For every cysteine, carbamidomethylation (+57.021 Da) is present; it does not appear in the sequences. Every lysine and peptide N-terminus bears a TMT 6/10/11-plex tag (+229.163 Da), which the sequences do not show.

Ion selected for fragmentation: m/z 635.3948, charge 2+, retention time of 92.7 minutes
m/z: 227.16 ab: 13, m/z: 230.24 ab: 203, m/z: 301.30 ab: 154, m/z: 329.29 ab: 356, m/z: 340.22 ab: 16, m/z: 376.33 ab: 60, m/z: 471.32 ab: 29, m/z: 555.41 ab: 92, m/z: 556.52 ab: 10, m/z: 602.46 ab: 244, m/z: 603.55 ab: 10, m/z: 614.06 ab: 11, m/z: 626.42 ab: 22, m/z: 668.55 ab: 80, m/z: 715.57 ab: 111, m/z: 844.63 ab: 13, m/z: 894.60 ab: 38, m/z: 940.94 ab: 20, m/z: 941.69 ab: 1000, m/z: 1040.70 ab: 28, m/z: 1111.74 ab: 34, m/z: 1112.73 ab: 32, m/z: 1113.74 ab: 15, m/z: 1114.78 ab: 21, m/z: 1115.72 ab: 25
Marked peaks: y1 at 376.33, y3 at 602.46, y4 at 715.57, y6 at 941.69, y6^2 at 471.32, b1 at 329.29, b3 at 555.41, b4 at 668.55, b6 at 894.60, a1 at 301.30, prec-H2O^2 at 626.42, b3 13C at 556.52, y3 13C at 603.55
Likeliest peptide: VPELPEK
Match probability: 99%
Mods: only the fixed ones
Elemental formula: C53[13C]8H102N10[15N]2O16
Theoretical neutral mass: 1268.7746 Da
Error: +0.4 ppm
Cleavages seen: 4 of 6
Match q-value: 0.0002
Measured neutral mass: 1268.775 Da
Order not shown by the fragments: P2-E3, P5-E6

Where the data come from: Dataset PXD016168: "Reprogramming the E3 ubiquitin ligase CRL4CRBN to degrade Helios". This one is from Homo sapiens. Experimental condition: run type: fraction series; strain: Jurkat; material: cells; health: T-cell acute lymphoblastic leukemia cell line; time: 4 hours; tmt channels: vehicle (DMSO) x3, ALV1 1 µM, ALV2 1 µM; fraction: 20. The peptides come from proteins digested with trypsin. Acquired on Orbitrap Fusion Lumos with CID. Expect fragment mass errors of up to 0.5 m/z.